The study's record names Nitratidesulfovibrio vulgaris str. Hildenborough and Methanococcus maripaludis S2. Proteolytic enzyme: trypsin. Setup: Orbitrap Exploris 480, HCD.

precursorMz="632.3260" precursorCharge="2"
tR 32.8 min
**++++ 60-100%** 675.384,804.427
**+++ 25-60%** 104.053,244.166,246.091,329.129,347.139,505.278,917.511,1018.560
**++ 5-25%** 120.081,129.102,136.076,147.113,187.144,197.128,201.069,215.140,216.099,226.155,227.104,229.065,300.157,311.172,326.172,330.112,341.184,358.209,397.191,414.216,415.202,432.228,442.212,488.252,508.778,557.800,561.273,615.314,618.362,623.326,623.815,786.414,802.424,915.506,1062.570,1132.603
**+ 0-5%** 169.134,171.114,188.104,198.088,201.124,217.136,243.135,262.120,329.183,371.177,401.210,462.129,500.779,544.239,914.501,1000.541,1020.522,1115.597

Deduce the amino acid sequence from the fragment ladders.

The precursor has m/z 632.3260 and charge 2+, which gives a neutral mass of 1262.637 Da.

y series, read from the C-terminus, starting from water plus a proton (19.018):
y1 147.113: +128.095 = K
y2 244.166: +97.053 = P
y3 358.209: +114.043 = N
y4 505.278: +147.069 = F
y5 618.362: +113.084 = L/I
y6 675.384: +57.022 = G
y7 804.427: +129.043 = E
y8 917.511: +113.084 = L/I
y9 1018.560: +101.049 = T
y10 1132.603: +114.043 = N
MH+ - last y ion: 131.04 = M

The b-ion series, read from the N-terminus, with a start of 1.007 (one proton):
b2 246.091: +245.084 = possibly M + N (order not shown)
b3 347.139: +101.048 = T

The peptide that matches is MNTLEGIFNPK, with a calculated mass of 1262.633 Da. The ladders do not distinguish L from I.

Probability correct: 99%
Assignments: imm M at 104.05; imm F at 120.08; y1-H2O at 129.10; y1 at 147.11; internal GI at 171.11; internal TL-CO at 187.14; internal NT-CO at 188.10; internal TL-H2O at 197.13; internal NT-H2O at 198.09; internal TL at 215.14; internal NT at 216.10; y2-H2O at 226.16; b2-NH3 at 229.07; internal LE at 243.14; y2 at 244.17; b2 at 246.09; internal FN at 262.12; internal LEG at 300.16; internal NTL-H2O at 311.17; b3-H2O at 329.13; internal NTL at 329.18; b3-NH3 at 330.11; y3-NH3 at 341.18; b3 at 347.14; y3 at 358.21; internal GIFN at 432.23; b4-H2O at 442.21; y4-NH3 at 488.25; y9-H2O++ at 500.78; y4 at 505.28; y10-H2O++ at 557.80; y5 at 618.36; parent-H2O++ at 623.33; parent-NH3++ at 623.82; y6 at 675.38; y7-H2O at 786.41; y7 at 804.43; y8 at 917.51; y9-H2O at 1000.54; y9 at 1018.56; y10 at 1132.60